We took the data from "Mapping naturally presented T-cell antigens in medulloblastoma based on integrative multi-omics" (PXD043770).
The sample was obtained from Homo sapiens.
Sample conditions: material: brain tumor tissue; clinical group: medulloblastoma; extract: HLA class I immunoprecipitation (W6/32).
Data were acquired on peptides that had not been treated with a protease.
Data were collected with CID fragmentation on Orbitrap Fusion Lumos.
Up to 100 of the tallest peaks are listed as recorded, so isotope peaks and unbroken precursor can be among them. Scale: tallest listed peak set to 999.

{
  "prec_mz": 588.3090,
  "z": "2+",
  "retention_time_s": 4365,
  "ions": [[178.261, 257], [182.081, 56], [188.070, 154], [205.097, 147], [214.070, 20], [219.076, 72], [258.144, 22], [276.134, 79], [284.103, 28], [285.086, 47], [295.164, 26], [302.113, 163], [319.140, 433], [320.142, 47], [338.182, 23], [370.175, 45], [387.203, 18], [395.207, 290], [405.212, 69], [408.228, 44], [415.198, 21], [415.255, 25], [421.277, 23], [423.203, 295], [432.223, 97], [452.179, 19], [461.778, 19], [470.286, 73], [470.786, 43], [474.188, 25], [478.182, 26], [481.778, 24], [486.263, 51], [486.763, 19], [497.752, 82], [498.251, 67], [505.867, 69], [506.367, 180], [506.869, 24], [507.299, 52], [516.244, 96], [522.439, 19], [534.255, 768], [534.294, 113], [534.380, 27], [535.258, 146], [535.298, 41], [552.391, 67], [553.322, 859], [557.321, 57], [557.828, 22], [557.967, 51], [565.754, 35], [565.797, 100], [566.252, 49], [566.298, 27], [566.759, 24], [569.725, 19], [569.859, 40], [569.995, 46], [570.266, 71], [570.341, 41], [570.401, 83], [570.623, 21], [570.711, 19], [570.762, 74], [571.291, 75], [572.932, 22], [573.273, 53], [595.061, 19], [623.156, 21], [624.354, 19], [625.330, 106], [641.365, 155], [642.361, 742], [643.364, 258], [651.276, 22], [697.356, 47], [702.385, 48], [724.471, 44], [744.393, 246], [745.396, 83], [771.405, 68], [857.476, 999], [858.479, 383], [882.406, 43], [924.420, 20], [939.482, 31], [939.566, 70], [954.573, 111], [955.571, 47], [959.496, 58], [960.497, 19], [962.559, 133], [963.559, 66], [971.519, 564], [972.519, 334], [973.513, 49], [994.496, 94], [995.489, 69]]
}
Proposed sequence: KEFEPLLNW
Confidence: near certain
Molecular formula: C57H82N12O15; Theoretical neutral mass: 1174.6023 Da; Error: +1.0 ppm; Explained intensity: 52%; Cleavages seen: 6 of 8; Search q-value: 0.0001; Organism: Homo sapiens; Observed mass: 1174.603 Da
Annotation: 205.097 = y1+ | 258.144 = b2+ | 302.113 = y2-NH3+ | 319.140 = y2+ | 320.142 = y2+ isotope | 387.203 = b3-H2O+ | 405.212 = b3+ | 415.198 = y3-NH3+ | 432.223 = y3+ | 486.263 = b8++ | 486.763 = b8++ isotope | 516.244 = b4-H2O+ | 534.255 = b4+ | 535.258 = b4+ isotope | 625.330 = y5-NH3+ | 642.361 = y5+ | 643.364 = y5+ isotope | 744.393 = b6+ | 745.396 = b6+ isotope | 771.405 = y6+ | 857.476 = b7+ | 858.479 = b7+ isotope | 971.519 = b8+ | 972.519 = b8+ isotope